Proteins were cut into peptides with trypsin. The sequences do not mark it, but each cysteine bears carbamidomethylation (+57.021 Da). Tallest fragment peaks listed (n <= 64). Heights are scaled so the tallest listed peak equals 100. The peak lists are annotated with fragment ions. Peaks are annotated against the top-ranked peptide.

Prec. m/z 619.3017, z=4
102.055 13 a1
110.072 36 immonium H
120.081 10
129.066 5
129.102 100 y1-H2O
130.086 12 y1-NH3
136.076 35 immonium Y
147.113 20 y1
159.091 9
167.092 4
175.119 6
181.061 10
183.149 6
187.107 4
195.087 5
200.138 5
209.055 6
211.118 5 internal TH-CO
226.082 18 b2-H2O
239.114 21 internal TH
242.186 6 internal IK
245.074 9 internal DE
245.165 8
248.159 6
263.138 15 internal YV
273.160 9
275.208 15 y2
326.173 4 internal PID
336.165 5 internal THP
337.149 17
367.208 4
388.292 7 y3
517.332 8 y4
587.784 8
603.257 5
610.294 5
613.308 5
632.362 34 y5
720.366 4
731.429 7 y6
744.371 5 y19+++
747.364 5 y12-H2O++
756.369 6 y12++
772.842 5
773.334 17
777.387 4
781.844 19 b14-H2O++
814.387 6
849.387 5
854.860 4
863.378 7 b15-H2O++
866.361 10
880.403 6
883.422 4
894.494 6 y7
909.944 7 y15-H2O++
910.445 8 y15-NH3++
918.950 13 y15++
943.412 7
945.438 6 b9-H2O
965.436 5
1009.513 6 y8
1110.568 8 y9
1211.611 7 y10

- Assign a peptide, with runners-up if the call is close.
  ENGVTHPIDYHTTDYVDEIKK
Confidence: 0.99

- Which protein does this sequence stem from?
  Synaptic vesicle membrane protein VAT-1 homolog (Vat1, Q62465), residues 244 to 264.

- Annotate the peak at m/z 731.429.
  m/z 731.429 is assigned as y6, that is, the last 6 residues (VDEIKK), charge 1+.

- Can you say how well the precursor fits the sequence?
  m/z calculated: 619.3013. Resulting error: +0.6 ppm.